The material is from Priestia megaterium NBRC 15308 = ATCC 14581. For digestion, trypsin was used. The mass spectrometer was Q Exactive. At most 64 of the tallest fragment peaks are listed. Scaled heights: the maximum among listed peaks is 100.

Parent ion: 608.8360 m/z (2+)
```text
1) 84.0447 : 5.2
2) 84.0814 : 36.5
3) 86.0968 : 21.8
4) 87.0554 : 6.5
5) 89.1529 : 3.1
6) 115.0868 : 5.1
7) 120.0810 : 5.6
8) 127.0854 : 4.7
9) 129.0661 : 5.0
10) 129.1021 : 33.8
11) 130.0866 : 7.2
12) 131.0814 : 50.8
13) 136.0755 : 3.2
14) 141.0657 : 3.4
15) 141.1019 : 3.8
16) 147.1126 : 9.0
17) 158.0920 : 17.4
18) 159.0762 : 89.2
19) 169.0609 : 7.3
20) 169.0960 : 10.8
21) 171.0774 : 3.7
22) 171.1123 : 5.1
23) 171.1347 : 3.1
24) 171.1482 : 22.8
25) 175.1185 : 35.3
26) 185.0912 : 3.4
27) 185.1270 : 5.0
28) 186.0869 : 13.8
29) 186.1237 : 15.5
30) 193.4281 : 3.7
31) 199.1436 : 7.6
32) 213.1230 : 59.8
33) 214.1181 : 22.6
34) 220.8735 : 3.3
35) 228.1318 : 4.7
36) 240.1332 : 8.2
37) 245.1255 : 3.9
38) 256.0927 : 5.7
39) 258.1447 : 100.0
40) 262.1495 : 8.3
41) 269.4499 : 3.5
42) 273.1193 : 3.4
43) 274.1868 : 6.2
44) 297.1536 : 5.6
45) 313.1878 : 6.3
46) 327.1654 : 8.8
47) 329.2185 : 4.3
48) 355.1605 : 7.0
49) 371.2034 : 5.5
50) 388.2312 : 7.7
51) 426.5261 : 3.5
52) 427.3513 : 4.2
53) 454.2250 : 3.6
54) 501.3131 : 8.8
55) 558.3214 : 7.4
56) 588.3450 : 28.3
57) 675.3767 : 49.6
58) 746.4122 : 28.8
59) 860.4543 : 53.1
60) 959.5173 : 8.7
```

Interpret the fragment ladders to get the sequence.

The neutral mass of the precursor (m/z 608.8360, 2+) is 1215.657 Da.

y ions: C-terminus first, starting mass water plus a proton (19.018):
y1 175.1185: +156.1007 = R
y2 274.1868: +99.0683 = V
y3 388.2312: +114.0444 = N
y4 501.3131: +113.0819 = L/I
y5 588.3450: +87.0319 = S
y6 675.3767: +87.0317 = S
y7 746.4122: +71.0355 = A
y8 860.4543: +114.0421 = N
y9 959.5173: +99.0630 = V
The last y ion falls 257.15 short of MH+, which corresponds to perhaps E + K, or R + T (order unknown)

b series, read from the N-terminus, starting from a proton (1.007):
b2 159.0762: +158.0689 = perhaps A + S, or G + T (order unknown)
b3 258.1447: +99.0685 = V

What the steps support is [gap 158.0689]VVNASSLNVR; they leave the rest open. Each L may be isoleucine.

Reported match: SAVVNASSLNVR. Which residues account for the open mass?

SA accounts for the 158.0689 gap (calc. 158.069).
Total: 1215.657 Da calculated, 1215.657 Da from the precursor.

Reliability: 99%
Marked peaks:
b3 258.1447
b2 159.0762
y8 860.4543
a2 131.0814
y6 675.3767
y1 175.1185
y7 746.4122
y5 588.3450
int(VV-CO) 171.1482
int(VN) 214.1181
imm(L/I) 86.0968
y1-NH3 158.0920
int(VN-CO) 186.1237
int(NA) 186.0869
y4 501.3131
y9 959.5173
b3-H2O 240.1332
y3 388.2312
int(VV) 199.1436
imm(N) 87.0554
int(VVN) 313.1878
y2 274.1868
y3-NH3 371.2034
int(AV) 171.1123
int(LN) 228.1318
b5-NH3 454.2250
b2-H2O 141.0657
int(NAS) 273.1193